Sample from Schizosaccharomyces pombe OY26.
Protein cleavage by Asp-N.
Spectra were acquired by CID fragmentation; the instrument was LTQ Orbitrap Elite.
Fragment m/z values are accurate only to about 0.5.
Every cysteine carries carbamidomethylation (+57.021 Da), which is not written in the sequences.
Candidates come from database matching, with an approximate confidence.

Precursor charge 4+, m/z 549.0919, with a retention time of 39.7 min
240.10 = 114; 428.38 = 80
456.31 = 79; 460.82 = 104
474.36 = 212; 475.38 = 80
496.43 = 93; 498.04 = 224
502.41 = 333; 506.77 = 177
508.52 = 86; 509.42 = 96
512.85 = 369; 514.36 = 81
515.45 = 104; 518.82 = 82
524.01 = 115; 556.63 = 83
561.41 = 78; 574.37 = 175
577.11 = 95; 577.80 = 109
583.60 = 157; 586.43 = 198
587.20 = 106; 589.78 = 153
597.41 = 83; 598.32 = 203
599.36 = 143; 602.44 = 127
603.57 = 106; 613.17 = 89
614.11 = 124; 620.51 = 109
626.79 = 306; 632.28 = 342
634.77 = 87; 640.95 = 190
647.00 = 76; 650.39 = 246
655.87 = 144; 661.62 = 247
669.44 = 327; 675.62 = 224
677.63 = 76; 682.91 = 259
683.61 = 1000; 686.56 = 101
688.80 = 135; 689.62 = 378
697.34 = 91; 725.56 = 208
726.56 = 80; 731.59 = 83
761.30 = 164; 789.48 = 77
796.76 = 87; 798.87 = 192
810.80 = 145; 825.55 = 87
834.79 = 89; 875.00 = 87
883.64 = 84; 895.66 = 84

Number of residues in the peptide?
Residue count: 23.

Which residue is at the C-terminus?
K (lysine).

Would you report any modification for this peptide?
No, none.

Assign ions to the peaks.
474.36 -> y5 | 602.44 -> y6 | 586.43 -> y12^2+ | 650.39 -> y13^2+ | 883.64 -> y19^2+ | 632.28 -> y20^3+ | 428.38 -> b4 | 598.32 -> b6 | 561.41 -> b12^2+ | 796.76 -> b17^2+ | 456.31 -> y5-H2O | 789.48 -> y17-H2O^2+ | 475.38 -> y5 iso1

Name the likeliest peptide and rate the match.
AVEKVAPGAAKVTKAAVKAGAKK
Probability correct: 0.98

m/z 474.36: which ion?
The annotation at m/z 474.36 is y5, which stands for the last 5 residues (AGAKK), charge 1+.

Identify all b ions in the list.
b4, b6, b12 and b17.

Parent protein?
Elongation factor 1-alpha-A (tef101, P0CT53), residues 438 to 460; the same sequence is also encoded elsewhere (other genes: 1).

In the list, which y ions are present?
y5, y6, y12, y13, y19 and y20.